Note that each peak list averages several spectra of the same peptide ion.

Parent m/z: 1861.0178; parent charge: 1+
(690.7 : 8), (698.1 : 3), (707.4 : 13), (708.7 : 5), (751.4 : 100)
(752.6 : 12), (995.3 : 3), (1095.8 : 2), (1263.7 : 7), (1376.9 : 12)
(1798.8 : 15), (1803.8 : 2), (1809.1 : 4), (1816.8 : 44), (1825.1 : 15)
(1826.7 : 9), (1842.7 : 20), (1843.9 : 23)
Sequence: GVLTNLGAVAVDTGIFTGR
Est. probability: 90%
Formula: C82H137N23O26
Calculated mass: 1860.0105 Da
Protein: Phosphoenolpyruvate carboxykinase (ATP) (pckA, P22259)
Residues: 47-65
Species: Escherichia coli
Order taken from the database: G1-N5, G7-D12, T13-R19
Peak assignments: 751.4 is y7, 752.6 is y7 isotope, 1263.7 is y13, 1376.9 is y14

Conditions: In terms of species, the sample is from Escherichia coli. Note that fragmentation was by CID. Low-resolution MS/MS; allow 0.5 m/z on fragment masses.